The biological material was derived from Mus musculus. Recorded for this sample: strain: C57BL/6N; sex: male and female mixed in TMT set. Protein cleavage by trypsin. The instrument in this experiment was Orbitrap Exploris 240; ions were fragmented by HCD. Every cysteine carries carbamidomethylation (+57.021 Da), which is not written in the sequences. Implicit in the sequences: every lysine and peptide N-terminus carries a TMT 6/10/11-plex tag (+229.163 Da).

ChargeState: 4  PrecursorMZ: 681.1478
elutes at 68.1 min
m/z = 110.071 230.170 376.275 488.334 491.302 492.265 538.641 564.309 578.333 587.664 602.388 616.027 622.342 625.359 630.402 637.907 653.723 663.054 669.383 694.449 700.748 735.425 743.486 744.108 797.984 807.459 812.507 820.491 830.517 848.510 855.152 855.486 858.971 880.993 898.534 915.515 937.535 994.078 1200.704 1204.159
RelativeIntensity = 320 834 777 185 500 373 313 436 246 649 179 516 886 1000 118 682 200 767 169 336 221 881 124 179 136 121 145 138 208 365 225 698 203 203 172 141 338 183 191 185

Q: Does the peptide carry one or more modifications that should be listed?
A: Negative.

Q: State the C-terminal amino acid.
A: K = lysine.

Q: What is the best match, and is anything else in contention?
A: FDYKDKEFLILMDK
Match confidence: 99%
Also possible: n/a

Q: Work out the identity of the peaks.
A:
376.275	y1
491.302	y2
622.342	y3
735.425	y4
848.510	y5
797.984	y9(2+)
744.108	y12(3+)
492.265	b2
564.309	b5(2+)
807.459	b7(2+)
538.641	b7(3+)
880.993	b8(2+)
587.664	b8(3+)
937.535	b9(2+)
625.359	b9(3+)
994.078	b10(2+)
663.054	b10(3+)
700.748	b11(3+)
230.170	tag ion
Another precursor seems to contribute: VISTLSVGVDHLALDEIKK [z=4] - b4 630.402, b5 743.486, b6 830.517, b10 1200.704